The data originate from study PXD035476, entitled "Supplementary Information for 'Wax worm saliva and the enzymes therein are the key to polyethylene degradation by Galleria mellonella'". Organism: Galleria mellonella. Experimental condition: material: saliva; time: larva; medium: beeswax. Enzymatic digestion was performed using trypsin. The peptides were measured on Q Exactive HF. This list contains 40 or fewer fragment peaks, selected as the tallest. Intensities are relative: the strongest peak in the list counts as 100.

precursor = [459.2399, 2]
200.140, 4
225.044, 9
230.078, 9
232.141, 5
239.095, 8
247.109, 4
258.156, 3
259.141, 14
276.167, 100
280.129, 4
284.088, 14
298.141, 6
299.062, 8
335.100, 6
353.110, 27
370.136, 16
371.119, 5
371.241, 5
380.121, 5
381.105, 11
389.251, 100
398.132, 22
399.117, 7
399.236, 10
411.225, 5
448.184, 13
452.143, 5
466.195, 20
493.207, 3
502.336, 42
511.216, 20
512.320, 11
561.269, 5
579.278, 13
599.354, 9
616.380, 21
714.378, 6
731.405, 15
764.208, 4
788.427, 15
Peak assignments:
230.08,DN internal
258.16,y2-H2O
259.14,y2-NH3
276.17,y2
284.09,b3-H2O
371.24,y3-H2O
389.25,y3
398.13,b4-H2O
399.12,b4-NH3
502.34,y4
511.22,b5-H2O
599.35,y5-NH3
616.38,y5
714.38,y6-NH3
731.41,y6
788.43,y7
Possible peptides:
- EGDNLITR - very high
PTMs: none; Elemental formula: C37H64N12O15; Monoisotopic mass: 916.4614 Da; Error: +4.2 ppm; Matched intensity: 66%; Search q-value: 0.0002; Measured neutral mass: 916.465 Da